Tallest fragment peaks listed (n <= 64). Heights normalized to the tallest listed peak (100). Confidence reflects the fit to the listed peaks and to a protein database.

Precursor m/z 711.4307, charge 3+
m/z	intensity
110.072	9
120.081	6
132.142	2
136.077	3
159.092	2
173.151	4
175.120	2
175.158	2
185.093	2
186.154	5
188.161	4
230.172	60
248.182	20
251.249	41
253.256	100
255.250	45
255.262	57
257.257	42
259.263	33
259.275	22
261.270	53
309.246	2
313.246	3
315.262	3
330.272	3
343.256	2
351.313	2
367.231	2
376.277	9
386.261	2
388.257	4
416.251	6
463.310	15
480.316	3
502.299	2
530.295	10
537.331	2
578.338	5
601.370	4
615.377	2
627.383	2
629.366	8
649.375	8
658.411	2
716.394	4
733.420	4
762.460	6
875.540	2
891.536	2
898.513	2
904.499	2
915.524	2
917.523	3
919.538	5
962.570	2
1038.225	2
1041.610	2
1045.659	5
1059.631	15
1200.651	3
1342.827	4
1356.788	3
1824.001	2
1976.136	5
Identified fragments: y1 at 376.277 | y2 at 463.310 | y3 at 578.338 | y4 at 649.375 | y5 at 762.460 | y6 at 875.540 | y7 at 962.570 | y8 at 1059.631 | b1 at 416.251 | b2 at 530.295 | b3 at 629.366 | b4 at 716.394 | b5(2+) at 537.331 | y8-18 at 1041.610 | a1 at 388.257 | a2 at 502.299 | a3 at 601.370 | W immonium at 159.092 | intact tag at 230.172
Leading candidate: [TMT6plex]-WNVSK[TMT6plex]PSLLADSK[TMT6plex] (prob. 0.99)
Modified residues: a TMT 6/10/11-plex tag on the N-terminus, a TMT 6/10/11-plex tag on K5 and a TMT 6/10/11-plex tag on K13; Molecular formula: C89[13C]12H165N20[15N]3O26; Calculated monoisotopic mass: 2131.2610 Da; Share of listed intensity explained: 24%; Backbone bonds with an ion: 12 of 12; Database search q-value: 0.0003

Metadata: The material is from Mytilus galloprovincialis. Sample conditions: material: oocytes; multiplexed conditions: seawater control, DMSO 1.5 M, ethylene glycol 1.5 M, each cryoprotectant with flash freezing or monitored slow freezing; fraction: 8. Proteins were proteolysed with trypsin. For these measurements the instrument was LTQ Orbitrap Elite.